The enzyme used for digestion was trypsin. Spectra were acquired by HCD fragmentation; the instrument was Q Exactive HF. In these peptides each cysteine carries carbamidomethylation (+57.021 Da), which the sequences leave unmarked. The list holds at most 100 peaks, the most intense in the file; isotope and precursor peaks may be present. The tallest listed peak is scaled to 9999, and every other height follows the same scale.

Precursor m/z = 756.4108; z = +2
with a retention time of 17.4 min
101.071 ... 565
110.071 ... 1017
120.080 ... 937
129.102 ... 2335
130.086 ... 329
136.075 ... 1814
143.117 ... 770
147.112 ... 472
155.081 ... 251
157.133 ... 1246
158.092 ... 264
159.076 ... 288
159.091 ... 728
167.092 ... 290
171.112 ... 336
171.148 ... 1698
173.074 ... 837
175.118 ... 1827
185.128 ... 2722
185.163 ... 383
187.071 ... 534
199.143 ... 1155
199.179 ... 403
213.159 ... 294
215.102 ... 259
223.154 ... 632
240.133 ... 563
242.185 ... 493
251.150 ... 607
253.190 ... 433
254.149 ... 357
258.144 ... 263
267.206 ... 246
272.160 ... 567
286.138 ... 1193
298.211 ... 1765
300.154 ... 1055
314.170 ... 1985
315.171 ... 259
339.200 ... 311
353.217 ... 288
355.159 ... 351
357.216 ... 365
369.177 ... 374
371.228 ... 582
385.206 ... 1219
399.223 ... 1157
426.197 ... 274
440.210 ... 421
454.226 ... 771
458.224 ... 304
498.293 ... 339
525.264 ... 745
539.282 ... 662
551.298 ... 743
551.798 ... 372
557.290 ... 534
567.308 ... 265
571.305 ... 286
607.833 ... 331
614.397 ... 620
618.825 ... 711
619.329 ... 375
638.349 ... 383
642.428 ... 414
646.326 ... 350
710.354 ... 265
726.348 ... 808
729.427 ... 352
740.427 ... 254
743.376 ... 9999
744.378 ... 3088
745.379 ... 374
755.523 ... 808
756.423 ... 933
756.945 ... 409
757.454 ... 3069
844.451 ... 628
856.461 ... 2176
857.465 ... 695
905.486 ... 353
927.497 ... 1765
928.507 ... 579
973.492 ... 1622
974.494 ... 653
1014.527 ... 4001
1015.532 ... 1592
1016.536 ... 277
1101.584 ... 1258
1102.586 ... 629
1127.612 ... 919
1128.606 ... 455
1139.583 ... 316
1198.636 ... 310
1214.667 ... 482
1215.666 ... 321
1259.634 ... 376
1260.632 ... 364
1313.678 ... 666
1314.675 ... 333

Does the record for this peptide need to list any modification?
No, none to report.

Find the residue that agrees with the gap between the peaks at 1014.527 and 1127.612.
With a residue mass of 113.084, leucine or isoleucine (L/I) matches the gap of 113.085.

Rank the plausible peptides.
VVDALSALPGANQTR
Conf.: almost certain, 99%

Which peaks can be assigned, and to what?
175.118: y1 +R
646.326: y6
743.376: y7 +P
856.461: y8 +L
927.497: y9 +A
1014.527: y10 +S
1127.612: y11 +L
1313.678: y13 +DA
199.143: b2 +VV
314.170: b3 +D
385.206: b4 +A
498.293: b5 +L
158.092: y1-17
726.348: y7-17
567.308: b6-18
638.349: b7-18
171.148: a2
155.081: internal PG
157.133: internal AL-28
159.076: internal SA
185.128: internal AL
187.071: internal DA
215.102: internal VD
254.149: internal ALS-18
272.160: internal ALS
286.138: internal VDA
300.154: internal DAL
339.200: internal ALPG
399.223: internal VDAL
101.071: Imm-Q
315.171: b3 isotope
744.378: y7 isotope
745.379: y7 2nd isotope
857.465: y8 isotope
928.507: y9 isotope
1015.532: y10 isotope
1016.536: y10 2nd isotope
1128.606: y11 isotope
1314.675: y13 isotope

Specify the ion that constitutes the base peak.
Assignment for m/z 743.376: y7, i.e. the last 7 residues (PGANQTR), charge 1+.

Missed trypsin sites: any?
It has none.

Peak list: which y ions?
y1, y6, y7, y8, y9, y10, y11 and y13.

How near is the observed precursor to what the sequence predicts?
The error is -2.2 ppm relative to the theoretical m/z of 756.4125.